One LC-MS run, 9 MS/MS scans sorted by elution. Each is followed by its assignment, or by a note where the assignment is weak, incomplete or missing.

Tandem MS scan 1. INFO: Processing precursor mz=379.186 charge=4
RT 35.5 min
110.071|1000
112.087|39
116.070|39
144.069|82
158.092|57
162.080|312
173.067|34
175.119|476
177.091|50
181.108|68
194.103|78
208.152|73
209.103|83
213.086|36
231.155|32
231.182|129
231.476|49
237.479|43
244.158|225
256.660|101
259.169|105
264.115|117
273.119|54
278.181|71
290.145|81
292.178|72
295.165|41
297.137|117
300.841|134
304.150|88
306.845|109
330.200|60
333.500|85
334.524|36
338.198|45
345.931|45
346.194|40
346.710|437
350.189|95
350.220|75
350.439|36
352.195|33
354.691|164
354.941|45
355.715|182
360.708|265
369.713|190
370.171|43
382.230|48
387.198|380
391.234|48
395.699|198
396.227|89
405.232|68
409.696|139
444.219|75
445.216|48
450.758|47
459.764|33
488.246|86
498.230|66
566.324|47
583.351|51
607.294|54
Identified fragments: H immonium at 110.071, R-NH3 immonium at 112.087, y_1-NH3+ at 158.092, y_1+ at 175.119, internal AH-CO at 181.108, y_3++ at 194.103, internal AH at 209.103, internal PD at 213.086, b_3-H3PO4++ at 256.660, y_2-NH3+ at 273.119, y_2+ at 290.145, b_4-H3PO4++ at 292.178, b_3-NH3++ at 297.137, y_5-H2O++ at 304.150, parent-H3PO4++++ at 354.691, parent-H3PO4++++ 13C at 354.941, b_5-H3PO4++ at 360.708, y_3-NH3+ at 370.171, y_3+ at 387.198, b_6-H3PO4++ at 396.227, b_5++ at 409.696, b_6++ at 445.216, y_4+ at 488.246, b_4-H3PO4+ at 583.351, y_5-H2O+ at 607.294
First choice: [TMT6plex]-RGS[Phospho]AHAHTPDR
Match probability: 99%
Alternative assignments: none close

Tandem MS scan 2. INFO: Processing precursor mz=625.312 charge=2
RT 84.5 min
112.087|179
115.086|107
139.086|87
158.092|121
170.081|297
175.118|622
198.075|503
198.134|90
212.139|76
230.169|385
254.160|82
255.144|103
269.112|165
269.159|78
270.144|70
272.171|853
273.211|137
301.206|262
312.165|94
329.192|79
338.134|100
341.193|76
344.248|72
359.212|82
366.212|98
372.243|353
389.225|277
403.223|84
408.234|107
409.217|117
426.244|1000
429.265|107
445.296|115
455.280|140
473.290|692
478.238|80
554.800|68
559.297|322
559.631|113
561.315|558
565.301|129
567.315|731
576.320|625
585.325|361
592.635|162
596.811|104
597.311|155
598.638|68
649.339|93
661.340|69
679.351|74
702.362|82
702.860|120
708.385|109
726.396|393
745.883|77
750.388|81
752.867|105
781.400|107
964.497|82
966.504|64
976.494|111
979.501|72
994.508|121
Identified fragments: R-NH3 immonium at 112.087, y_1-NH3+ at 158.092, y_1+ at 175.118, whole tag at 230.169, internal ATP at 270.144, a_1+ at 273.211, b_1+ at 301.206, y_3-NH3+ at 312.165, y_3+ at 329.192, a_2+ at 344.248, b_2+ at 372.243, y_4-H2O+ at 408.234, y_4-NH3+ at 409.217, y_4+ at 426.244, a_3+ at 445.296, b_3-H2O+ at 455.280, b_3+ at 473.290, parent-H3PO4++ at 576.320, y_7-H3PO4+ at 679.351, b_6-H3PO4+ at 726.396
First choice: [TMT6plex]-AATPSS[Phospho]PPGR
Match probability: 85%
Alternative assignments: [TMT6plex]-AATPS[Phospho]SPPGR 10%

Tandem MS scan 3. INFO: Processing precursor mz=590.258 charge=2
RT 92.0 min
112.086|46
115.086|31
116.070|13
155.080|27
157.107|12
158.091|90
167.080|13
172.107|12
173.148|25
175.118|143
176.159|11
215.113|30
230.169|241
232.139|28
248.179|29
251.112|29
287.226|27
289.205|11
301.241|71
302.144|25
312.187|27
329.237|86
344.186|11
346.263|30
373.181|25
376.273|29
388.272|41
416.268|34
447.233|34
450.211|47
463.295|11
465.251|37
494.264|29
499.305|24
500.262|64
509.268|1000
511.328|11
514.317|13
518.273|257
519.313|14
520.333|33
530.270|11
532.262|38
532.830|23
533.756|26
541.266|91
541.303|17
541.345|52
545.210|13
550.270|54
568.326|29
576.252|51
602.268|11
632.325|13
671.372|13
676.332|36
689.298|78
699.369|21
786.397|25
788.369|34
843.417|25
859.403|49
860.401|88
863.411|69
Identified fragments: R-NH3 immonium at 112.086, y_1-H2O+ at 157.107, y_1-NH3+ at 158.091, y_1+ at 175.118, y_2-NH3+ at 215.113, whole tag at 230.169, y_2+ at 232.139, a_1+ at 301.241, y_3-NH3+ at 302.144, b_1+ at 329.237, a_2+ at 388.272, b_2+ at 416.268, y_4+ at 450.211, b_3-CH4SO+ at 499.305, parent-H3PO4++ at 541.266, b_4-H3PO4+ at 632.325
First choice: [TMT6plex]-VSM[Oxidation]S[Phospho]MSGR
Match probability: 95%
Alternative assignments: none close

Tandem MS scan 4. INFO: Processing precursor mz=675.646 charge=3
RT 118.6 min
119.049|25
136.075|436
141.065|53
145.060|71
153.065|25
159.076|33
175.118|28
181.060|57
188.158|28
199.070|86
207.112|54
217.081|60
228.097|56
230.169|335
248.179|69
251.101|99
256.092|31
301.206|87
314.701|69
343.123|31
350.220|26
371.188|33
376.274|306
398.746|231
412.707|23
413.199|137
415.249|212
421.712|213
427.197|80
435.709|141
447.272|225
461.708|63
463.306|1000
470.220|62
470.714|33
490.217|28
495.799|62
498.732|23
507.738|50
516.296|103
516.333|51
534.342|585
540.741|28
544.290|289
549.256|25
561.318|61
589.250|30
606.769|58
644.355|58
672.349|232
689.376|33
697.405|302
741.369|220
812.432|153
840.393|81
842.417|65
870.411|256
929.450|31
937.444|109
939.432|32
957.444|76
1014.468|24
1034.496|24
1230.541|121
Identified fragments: Y immonium at 136.075, internal GT-H2O at 141.065, internal SG at 145.060, internal GT at 159.076, internal ES-H2O at 199.070, internal ES at 217.081, whole tag at 230.169, b_1+ at 301.206, y_1+ at 376.274, b_2+ at 415.249, y_2+ at 463.306, a_3+ at 516.296, y_3-H2O+ at 516.333, y_3+ at 534.342, b_3+ at 544.290, a_4+ at 644.355, b_4+ at 672.349, y_4+ at 697.405, b_5-H3PO4+ at 741.369, y_5+ at 812.432, b_6-H3PO4+ at 870.411, b_7-H3PO4+ at 957.444, b_8-H3PO4+ at 1014.468, b_10-H3PO4+ at 1230.541
First choice: [TMT6plex]-ANEQS[Phospho]ESGTDYASK[TMT6plex]
Match probability: 99%
Alternative assignments: none close

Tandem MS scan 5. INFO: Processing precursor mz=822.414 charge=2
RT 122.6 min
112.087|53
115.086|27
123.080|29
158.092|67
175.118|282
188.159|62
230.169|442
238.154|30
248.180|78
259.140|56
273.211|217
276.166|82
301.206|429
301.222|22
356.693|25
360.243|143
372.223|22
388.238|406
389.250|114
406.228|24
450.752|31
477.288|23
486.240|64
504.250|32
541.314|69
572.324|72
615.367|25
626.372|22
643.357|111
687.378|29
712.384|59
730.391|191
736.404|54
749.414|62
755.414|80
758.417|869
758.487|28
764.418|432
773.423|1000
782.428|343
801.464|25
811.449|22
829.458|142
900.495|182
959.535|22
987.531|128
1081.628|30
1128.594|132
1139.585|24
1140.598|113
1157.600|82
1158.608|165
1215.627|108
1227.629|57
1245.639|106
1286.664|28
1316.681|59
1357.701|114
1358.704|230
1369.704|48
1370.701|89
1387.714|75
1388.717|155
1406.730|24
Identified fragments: R-NH3 immonium at 112.087, y_1-NH3+ at 158.092, y_1+ at 175.118, whole tag at 230.169, y_2-NH3+ at 259.140, a_1+ at 273.211, y_2+ at 276.166, b_1+ at 301.206, a_2+ at 360.243, y_3-NH3+ at 372.223, b_2+ at 388.238, y_3+ at 389.250, b_4+ at 572.324, a_5+ at 615.367, b_5+ at 643.357, b_6-H2O+ at 712.384, b_6+ at 730.391, parent-H3PO4++ at 773.423, a_7+ at 801.464, b_7-H2O+ at 811.449, b_7+ at 829.458, b_8+ at 900.495, a_9+ at 959.535, b_9+ at 987.531, b_11-H3PO4+ at 1157.600, y_12-H3PO4+ at 1158.608, y_13-H3PO4+ at 1245.639
First choice: [TMT6plex]-ASPSASVASST[Phospho]LTR
Match probability: 50%
Alternative assignments: [TMT6plex]-ASPSASVASS[Phospho]TLTR 40%; [TMT6plex]-ASPSASVAS[Phospho]STLTR 5%

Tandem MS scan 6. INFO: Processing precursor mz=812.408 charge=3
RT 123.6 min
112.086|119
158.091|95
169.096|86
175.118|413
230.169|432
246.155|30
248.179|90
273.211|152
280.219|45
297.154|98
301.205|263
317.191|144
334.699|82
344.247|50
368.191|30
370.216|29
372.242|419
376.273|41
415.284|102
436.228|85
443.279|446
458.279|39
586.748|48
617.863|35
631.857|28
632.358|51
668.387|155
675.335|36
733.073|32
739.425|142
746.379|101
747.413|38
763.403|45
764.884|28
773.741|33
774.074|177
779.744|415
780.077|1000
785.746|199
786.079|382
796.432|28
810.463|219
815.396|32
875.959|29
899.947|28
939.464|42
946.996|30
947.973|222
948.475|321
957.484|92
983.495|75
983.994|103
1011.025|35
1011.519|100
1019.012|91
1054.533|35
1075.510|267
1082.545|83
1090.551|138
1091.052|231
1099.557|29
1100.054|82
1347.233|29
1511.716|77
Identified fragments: R-NH3 immonium at 112.086, y_1-NH3+ at 158.091, internal AP at 169.096, y_1+ at 175.118, whole tag at 230.169, y_2+ at 246.155, a_1+ at 273.211, internal PAQ at 297.154, b_1+ at 301.205, y_3+ at 317.191, a_2+ at 344.247, internal APAQ at 368.191, b_2+ at 372.242, a_3+ at 415.284, b_3+ at 443.279, b_12++ at 631.857, b_6+ at 668.387, y_7+ at 675.335, b_7+ at 739.425, y_8+ at 746.379, parent-H3PO4+++ at 779.744, parent-H3PO4+++ 13C at 780.077, b_15-H3PO4++ at 796.432, b_8+ at 810.463, y_9-H3PO4+ at 815.396, y_20-H3PO4++ at 947.973, y_20-H3PO4++ 13C at 948.475, y_21-H3PO4++ at 983.495, y_21-H3PO4++ 13C at 983.994, b_20-H3PO4++ at 1011.025, y_22-H3PO4++ at 1019.012, y_11-H3PO4+ at 1075.510
First choice: [TMT6plex]-AAAPAGAAPAQRPYS[Phospho]ASAAEAAR
Match probability: 99%
Alternative assignments: none close

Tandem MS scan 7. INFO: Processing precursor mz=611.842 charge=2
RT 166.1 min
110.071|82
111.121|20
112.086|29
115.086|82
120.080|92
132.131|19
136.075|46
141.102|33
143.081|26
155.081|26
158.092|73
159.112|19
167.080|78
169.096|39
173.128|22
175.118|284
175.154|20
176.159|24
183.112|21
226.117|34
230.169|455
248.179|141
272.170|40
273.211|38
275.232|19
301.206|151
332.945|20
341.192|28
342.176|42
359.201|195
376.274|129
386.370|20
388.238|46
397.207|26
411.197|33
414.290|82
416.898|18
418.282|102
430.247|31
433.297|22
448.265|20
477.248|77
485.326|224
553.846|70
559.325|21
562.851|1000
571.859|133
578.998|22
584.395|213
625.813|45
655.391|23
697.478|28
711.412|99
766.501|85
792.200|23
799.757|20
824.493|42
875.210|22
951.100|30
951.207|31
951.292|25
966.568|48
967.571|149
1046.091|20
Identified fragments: R-NH3 immonium at 112.086, y_1-NH3+ at 158.092, y_1+ at 175.118, whole tag at 230.169, a_1+ at 273.211, b_1+ at 301.206, y_3-H2O+ at 341.192, y_3-NH3+ at 342.176, y_3+ at 359.201, b_2+ at 414.290, b_3+ at 485.326, parent-H3PO4++ at 562.851, b_4+ at 584.395, b_5+ at 697.478, y_7-H3PO4+ at 711.412, b_6-H3PO4+ at 766.501, y_8-H3PO4+ at 824.493
First choice: [TMT6plex]-ALAVLS[Phospho]PSR
Match probability: 99%
Alternative assignments: none close

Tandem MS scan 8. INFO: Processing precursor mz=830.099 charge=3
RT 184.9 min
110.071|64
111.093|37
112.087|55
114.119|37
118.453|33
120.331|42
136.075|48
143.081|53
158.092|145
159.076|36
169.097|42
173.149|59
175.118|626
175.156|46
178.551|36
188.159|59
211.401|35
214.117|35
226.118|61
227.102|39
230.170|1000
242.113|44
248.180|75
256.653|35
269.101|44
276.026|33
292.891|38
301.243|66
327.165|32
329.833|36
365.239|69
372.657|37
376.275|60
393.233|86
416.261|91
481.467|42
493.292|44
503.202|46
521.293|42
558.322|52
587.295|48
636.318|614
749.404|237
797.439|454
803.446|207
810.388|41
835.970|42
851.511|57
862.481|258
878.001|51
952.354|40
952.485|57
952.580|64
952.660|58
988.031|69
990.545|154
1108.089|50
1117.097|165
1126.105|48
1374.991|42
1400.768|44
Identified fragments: R-NH3 immonium at 112.087, Y immonium at 136.075, internal AA at 143.081, y_1-NH3+ at 158.092, y_1+ at 175.118, whole tag at 230.170, a_1+ at 365.239, b_1+ at 393.233, y_4+ at 416.261, a_2+ at 493.292, b_2+ at 521.293, b_3+ at 636.318, b_4+ at 749.404, parent-H3PO4+++ at 797.439, b_5+ at 862.481, y_14-H3PO4++ at 878.001, b_13-H3PO4++ at 988.031, b_6+ at 990.545, y_11-H3PO4+ at 1400.768
First choice: [TMT6plex]-YQDLLQQTAK[TMT6plex]S[Phospho]EEAAVR
Match probability: 50%
Alternative assignments: [TMT6plex]-YQDLLQQT[Phospho]AK[TMT6plex]SEEAAVR 45%

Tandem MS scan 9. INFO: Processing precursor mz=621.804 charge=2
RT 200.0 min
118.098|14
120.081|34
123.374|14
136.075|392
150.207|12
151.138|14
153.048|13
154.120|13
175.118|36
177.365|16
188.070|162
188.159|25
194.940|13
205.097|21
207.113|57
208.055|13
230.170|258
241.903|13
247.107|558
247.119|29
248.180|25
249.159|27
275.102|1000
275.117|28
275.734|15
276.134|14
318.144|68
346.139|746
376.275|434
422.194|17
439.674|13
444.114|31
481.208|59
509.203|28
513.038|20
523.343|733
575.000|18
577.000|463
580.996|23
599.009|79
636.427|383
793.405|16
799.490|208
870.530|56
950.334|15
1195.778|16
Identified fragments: F immonium at 120.081, Y immonium at 136.075, whole tag at 230.170, b_2-H3PO4+ at 275.102, b_3-H3PO4+ at 346.139, y_1+ at 376.275, b_3+ at 444.114, b_4-H3PO4+ at 509.203, y_2+ at 523.343, y_3+ at 636.427, y_4+ at 799.490, y_5+ at 870.530
First choice: [Acetyl]-S[Phospho]YAYLFK[TMT6plex]
Match probability: 99%
Alternative assignments: none close

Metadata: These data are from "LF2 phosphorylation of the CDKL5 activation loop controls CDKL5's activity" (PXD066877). The origin of the sample is Chlamydomonas reinhardtii. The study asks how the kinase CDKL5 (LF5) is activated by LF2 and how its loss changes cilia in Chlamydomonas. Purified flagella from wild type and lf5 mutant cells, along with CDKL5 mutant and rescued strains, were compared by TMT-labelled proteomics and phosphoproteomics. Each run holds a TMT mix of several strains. The sample: method: TMT 6-plex, Q Exactive Plus. Cleavage enzyme: trypsin. These are HCD spectra.